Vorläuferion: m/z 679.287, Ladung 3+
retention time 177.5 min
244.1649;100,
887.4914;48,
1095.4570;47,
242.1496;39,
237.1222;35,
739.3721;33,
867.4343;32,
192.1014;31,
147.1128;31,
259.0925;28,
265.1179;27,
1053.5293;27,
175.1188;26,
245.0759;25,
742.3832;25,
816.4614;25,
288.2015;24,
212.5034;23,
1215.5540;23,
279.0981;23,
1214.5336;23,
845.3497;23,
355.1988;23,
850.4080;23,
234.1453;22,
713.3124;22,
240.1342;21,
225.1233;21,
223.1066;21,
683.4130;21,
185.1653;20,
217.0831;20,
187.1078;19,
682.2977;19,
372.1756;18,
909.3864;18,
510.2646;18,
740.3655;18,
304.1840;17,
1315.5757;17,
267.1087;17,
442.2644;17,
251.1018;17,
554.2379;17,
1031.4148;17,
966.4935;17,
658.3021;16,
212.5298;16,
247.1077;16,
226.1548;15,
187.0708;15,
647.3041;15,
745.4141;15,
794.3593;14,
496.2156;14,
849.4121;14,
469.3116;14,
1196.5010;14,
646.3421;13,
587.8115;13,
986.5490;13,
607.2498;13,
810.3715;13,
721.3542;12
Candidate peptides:
1. SGGRPEEYEGEYQC(cm)FAR: very likely
Monoisotopic mass: 2034.8378 Da
Matched intensity: 10%
Cleavages seen: 6 of 16
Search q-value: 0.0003
Precursor neutral mass: 2034.839 Da
Residues whose order the peaks leave open: S1-E7, Y8-E9, G10-E11, C14-A16
Annotation: y1 (175.1188); y4 (554.2379); y5 (682.2977); y6 (845.3497); y8 (1031.4148); b7 (713.3124); y14-NH3^2 (909.3864)

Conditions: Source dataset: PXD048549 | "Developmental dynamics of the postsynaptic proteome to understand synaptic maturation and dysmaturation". Species listed for the study: Callithrix jacchus and Mus musculus. The study tracks how the protein composition of the postsynaptic density changes during brain development in mice (2 to 12 weeks) and common marmosets (0 to 24 months) using label-free proteomics of purified postsynaptic density fractions. This dataset holds a single marmoset brain run, so it supports no within-dataset comparison. Postsynaptic density purified by differential and sucrose gradient centrifugation; reduction, carboxymethylation, desalting, trypsin digestion; nano-LC C18 250 min gradient on Q Exactive HF-X, positive mode, top-10 data-dependent acquisition, label-free quantification. Experimental condition: health: normal; time: adult; extract: postsynaptic density fraction. Protein digestion was performed with trypsin. Acquisition details: instrument Q Exactive HF-X, fragmentation HCD.